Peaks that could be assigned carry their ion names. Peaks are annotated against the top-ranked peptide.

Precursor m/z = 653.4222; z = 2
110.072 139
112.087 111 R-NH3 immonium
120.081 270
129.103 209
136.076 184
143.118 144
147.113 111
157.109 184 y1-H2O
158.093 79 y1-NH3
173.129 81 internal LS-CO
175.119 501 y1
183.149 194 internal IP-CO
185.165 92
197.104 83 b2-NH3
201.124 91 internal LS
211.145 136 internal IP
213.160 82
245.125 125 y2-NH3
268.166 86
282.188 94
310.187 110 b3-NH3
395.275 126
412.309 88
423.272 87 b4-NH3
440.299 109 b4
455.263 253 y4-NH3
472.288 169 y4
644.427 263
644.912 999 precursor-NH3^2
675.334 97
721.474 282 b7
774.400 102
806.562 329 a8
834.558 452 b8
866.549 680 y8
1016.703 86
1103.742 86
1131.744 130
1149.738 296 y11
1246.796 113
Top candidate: RGLIPLAIPLSR (fairly confident, 90%)
Calculated monoisotopic mass: 1304.8292 Da; Precursor mass error: +0.5 ppm; Cleavages seen: 5 of 11; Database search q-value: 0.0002; Order taken from the database: G2-I4, P5-A7, P9-S11

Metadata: Peptides were generated by digestion with trypsin. Ion dissociation was performed by HCD.